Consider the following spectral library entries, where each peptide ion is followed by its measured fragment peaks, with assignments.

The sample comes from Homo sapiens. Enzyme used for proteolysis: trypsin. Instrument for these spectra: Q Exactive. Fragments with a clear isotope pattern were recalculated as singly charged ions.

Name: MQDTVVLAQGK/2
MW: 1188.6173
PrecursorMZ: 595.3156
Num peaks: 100
101.072 195 imm Q
102.056 87
104.053 999 imm M
110.072 137
115.087 63
120.081 229
127.087 174
129.066 77
129.103 746 y1-H2O
130.087 233 y1-NH3
136.076 695
143.118 169
147.113 363 y1
149.075 467
155.082 158
155.118 69
157.134 127
158.093 102
159.092 258
167.082 50
169.134 59
171.113 113
172.072 69
173.129 177
175.120 407
182.129 87
183.113 227
185.093 62
185.129 69
185.165 114
186.088 50
186.124 69 y2-H2O
187.145 94
191.085 68
195.113 50
197.129 68
199.181 99
200.103 63
200.140 277
201.124 192
204.135 214 y2
211.108 68
212.103 55
213.160 122
215.140 65
216.099 61
217.082 55
218.151 69
226.083 49
226.119 57
228.135 94
233.093 112
242.150 62
243.081 232 b2-NH3
244.094 160
244.166 98
246.157 64
260.108 272 b2
262.119 234
278.115 145
298.137 119
314.182 113 y3-H2O
315.166 147 y3-NH3
316.152 100 internal DTV
324.677 76
327.131 51
332.195 126 y3
333.193 342
375.133 94 b3
381.179 68
382.172 97
403.231 331 y4
415.221 123 internal DTVV
427.183 74
428.291 98
446.272 92
448.225 86
453.210 247
476.290 55
494.298 58
516.317 259 y5
520.792 56 y10-H2O++
525.339 194
551.296 72
577.291 59
578.280 52
615.384 312 y6
622.394 684
714.456 107 y7
724.363 181
729.428 53
799.244 55
815.505 89 y8
840.385 52
911.423 56
912.511 51 y9-H2O
930.530 224 y9
1041.554 52 y10-NH3
1091.535 49
1217.611 202
Assignment confidence: 0.99